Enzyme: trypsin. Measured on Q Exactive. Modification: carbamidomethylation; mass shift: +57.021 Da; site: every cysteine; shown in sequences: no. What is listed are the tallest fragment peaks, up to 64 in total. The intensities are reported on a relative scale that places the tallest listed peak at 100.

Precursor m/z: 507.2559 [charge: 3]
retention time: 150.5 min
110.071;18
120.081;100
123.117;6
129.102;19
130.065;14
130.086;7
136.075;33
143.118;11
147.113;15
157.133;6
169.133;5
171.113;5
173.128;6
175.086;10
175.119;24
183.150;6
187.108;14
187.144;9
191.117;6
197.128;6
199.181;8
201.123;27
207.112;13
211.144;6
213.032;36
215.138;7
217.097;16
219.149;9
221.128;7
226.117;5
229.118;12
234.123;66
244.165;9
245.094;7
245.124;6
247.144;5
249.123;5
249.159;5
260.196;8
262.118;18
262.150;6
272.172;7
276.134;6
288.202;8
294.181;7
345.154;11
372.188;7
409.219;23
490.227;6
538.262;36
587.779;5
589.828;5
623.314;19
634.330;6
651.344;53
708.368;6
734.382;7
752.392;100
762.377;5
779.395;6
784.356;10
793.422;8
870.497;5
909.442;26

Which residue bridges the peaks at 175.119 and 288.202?
Delta = 113.083; match: leucine or isoleucine (L/I) (residue mass 113.084).

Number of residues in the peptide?
The peptide is 13 residues long.

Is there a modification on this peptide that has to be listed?
No modifications to list.

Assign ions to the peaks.
175.119 = y1, 288.202 = y2, 623.314 = y5, 587.779 = y10^2, 247.144 = b2, 784.356 = b7, 219.149 = a2, 110.071 = immonium H, 120.081 = immonium F, 136.075 = immonium Y

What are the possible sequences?
VFVHGDELDGYLR, 99%
Further peaks fit a co-eluting peptide: NFTLEFSR/2 at m/z 507.26, with 262.118 = b2, 262.150 = y2, 409.219 = y3, 538.262 = y4, 651.344 = y5, 752.392 = y6